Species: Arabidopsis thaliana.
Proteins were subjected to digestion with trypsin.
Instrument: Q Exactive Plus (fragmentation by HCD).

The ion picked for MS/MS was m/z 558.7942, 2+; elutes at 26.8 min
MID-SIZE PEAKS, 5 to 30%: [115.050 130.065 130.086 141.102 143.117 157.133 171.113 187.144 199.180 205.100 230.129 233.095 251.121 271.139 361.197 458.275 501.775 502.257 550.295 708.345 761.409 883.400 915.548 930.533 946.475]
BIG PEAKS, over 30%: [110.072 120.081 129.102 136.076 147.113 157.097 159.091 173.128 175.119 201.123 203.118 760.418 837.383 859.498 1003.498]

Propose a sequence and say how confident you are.
IGDEK(gg)VWR
Assignment confidence: 95%

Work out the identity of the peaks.
a2 at 143.117, imm(W) at 159.091, b2 at 171.113, y1 at 175.119, y2 at 361.197, y7^2 at 502.257, y6 at 946.475, y7 at 1003.498

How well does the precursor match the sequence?
From the calculated m/z, 558.7935, an error of +1.3 ppm follows.

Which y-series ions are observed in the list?
y1, y2, y6 and y7.

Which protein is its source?
Protein DETOXIFICATION 9 (DTX9, Q9C9M8), residues 469 to 476; it is shared, with other genes numbering 2.

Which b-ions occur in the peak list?
b2.